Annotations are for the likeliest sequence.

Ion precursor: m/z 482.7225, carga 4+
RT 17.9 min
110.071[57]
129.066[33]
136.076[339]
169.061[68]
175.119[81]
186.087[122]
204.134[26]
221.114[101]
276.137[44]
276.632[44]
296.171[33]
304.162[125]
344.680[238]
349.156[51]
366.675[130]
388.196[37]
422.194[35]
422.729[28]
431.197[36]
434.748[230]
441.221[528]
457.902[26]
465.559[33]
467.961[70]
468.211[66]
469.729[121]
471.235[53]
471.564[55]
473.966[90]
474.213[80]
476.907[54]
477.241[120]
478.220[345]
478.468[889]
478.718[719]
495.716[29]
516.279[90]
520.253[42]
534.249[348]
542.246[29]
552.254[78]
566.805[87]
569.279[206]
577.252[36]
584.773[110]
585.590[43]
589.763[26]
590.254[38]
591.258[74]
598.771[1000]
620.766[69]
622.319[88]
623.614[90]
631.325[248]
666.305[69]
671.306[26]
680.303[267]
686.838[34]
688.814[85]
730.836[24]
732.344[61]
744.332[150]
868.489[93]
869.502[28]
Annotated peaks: 598.77: b9++ | 478.47: prec-NH3++++ | 478.72: prec-NH3++++ isotope | 441.22: y3 | 534.25: b8++ | 478.22: prec-H2O++++ | 136.08: imm(Y) | 680.30: b10++ | 344.68: b5++ | 569.28: y4 | 744.33: b11++ | 366.68: y5++ | 304.16: y2 | 469.73: b7++ | 221.11: y3++ | 175.12: y1 | 552.25: y4-NH3 | 591.26: y13+++ | 620.77: y9++ | 732.34: y5 | 110.07: imm(H) | 276.63: y4-NH3++ | 276.14: y4-H2O++ | 590.25: b9-NH3++ | 388.20: b6++ | 577.25: y8++ | 431.20: y6++ | 422.19: y6-H2O++ | 495.72: y7++ | 542.25: b12+++ | 589.76: b9-H2O++
Possible identities:
#1 RPRYDSYEEYQHER | 99%
PTMs: none | Precursor error: +0.0 ppm | Intensity explained: 72% | Order not shown by the fragments: P2-D5

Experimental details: Sample details: run type: standard. The experiment used HCD for fragmentation. No biological sample was used; the peptides were synthesised.